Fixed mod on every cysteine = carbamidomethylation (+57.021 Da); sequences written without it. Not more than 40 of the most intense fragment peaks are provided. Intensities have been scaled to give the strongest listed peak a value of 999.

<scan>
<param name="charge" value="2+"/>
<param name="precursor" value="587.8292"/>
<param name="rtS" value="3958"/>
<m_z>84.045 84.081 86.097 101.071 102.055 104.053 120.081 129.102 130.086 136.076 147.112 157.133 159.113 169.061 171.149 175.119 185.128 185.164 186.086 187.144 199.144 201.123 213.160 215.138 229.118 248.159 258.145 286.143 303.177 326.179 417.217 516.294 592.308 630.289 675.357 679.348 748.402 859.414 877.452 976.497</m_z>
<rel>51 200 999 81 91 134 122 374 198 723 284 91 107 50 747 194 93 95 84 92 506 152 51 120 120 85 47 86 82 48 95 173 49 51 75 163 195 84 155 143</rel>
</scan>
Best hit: VVVEGVNMVTK (prob. 0.99)
Share of listed intensity explained: 44%
Assignments:
171.149,a2
199.144,b2
129.102,y1-H2O
147.112,y1
84.081,immonium K-NH3
130.086,y1-NH3
748.402,y7
877.452,y8
976.497,y9
104.053,immonium M
102.055,immonium E
248.159,y2
84.045,immonium E-H2O
592.308,y5

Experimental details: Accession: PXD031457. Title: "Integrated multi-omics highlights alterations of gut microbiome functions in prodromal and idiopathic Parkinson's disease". Sample details: organism: human gut metagenome; material: feces; clinical group: idiopathic REM sleep behaviour disorder. The protease used was trypsin. The spectra were recorded on Q Exactive HF.